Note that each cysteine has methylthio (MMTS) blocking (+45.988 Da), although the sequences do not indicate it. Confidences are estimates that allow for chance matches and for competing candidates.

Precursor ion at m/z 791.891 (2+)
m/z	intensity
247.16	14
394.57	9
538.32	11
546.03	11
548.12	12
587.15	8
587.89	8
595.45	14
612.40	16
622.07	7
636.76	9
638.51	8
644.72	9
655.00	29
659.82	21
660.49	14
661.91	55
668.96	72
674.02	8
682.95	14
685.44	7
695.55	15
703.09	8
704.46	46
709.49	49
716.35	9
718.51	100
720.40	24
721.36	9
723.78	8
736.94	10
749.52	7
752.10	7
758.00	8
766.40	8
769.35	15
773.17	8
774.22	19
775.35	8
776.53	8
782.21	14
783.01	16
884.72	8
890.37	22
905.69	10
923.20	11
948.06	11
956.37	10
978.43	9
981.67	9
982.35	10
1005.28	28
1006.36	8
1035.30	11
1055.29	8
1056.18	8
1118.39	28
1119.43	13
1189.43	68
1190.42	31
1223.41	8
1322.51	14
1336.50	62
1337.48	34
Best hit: YRDIGDGLDLAFVE
Estimated confidence: 0.99
PTMs: none
Formula: C71H107N17O24
Calculated monoisotopic mass: 1581.7675 Da
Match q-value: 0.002
From protein: Tropomyosin (BEMITA_LOCUS3840, A0A9P0C8M7)
Position in protein: 374-387
Species: Bemisia tabaci
Residues whose order the peaks leave open: Y1-I4, D6-L8
Annotation: y(9) (978.43); y(10) (1035.30); b(4) (548.12); b(8) (890.37); b(9) (1005.28); b(10) (1118.39); b(11) (1189.43); b(12) (1336.50); b(12)^2 (668.96); b(13)^2 (718.51); b(5)-H2O (587.15); b(6)-NH3 (703.09); p-H2O^2 (783.01); b(9)+i (1006.36); b(10)+i (1119.43); b(11)+i (1190.42); b(12)+i (1337.48)

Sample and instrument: Biological source: Bemisia tabaci. Whole-body proteomes of nine laboratory-reared whitefly populations from two cryptic species (MEAM1 and MED) differing in their ability to transmit Tomato yellow leaf curl virus were compared. The aim was to find insect and bacterial symbiont proteins associated with efficient virus transmission, with three biological and three technical replicates per population. The sample: material: whole adult insects; medium: cotton seedlings. The digesting enzyme was trypsin. Acquisition instrument: LTQ Orbitrap Velos. Fragment m/z values are accurate only to about 0.5.